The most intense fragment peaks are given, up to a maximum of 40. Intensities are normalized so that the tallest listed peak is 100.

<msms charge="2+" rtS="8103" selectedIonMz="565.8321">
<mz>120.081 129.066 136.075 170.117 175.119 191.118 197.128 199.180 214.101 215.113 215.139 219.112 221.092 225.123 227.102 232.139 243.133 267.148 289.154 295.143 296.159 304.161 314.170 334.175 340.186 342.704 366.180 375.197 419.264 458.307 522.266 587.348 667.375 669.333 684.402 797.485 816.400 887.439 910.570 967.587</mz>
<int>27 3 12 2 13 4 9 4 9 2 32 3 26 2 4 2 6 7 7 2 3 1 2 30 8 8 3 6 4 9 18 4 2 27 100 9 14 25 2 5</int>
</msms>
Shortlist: {"YGLIPELIGR": "firm, 99%"}
Modified residues: none
Share of listed intensity explained: 60%
Cleavages seen: 8 of 9
Source protein: ATP-dependent Clp protease ATP-binding subunit ClpX (clpX, B9L773)
Residues: 287-296
Identified fragments:
imm. Y: 136.075
y1: 175.119
y2-NH3: 215.113
EL-CO internal: 215.139
b2: 221.092
EL-H2O internal: 225.123
PE internal: 227.102
y2: 232.139
EL internal: 243.133
b3: 334.175
IPE internal: 340.186
y6^2: 342.704
y4: 458.307
y5: 587.348
y6-NH3: 667.375
y6: 684.402
y7: 797.485
y8: 910.570
y9: 967.587

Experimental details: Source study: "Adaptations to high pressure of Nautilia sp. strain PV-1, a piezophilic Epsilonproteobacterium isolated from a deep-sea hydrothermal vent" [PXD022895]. The sample was prepared from Nautilia sp. PV-1. Cells lysed in Laemmli buffer with sonication and urea, SDS-PAGE gel bands trypsin-digested, peptides desalted on a precolumn and separated on a 75 µm nano column; label-free spectral counting on Q Exactive HF with nanoelectrospray. The sample: strain: PV-1; material: cells; genome: NZ_CP026530. The enzyme used for digestion was trypsin. Source instrument: Q Exactive HF.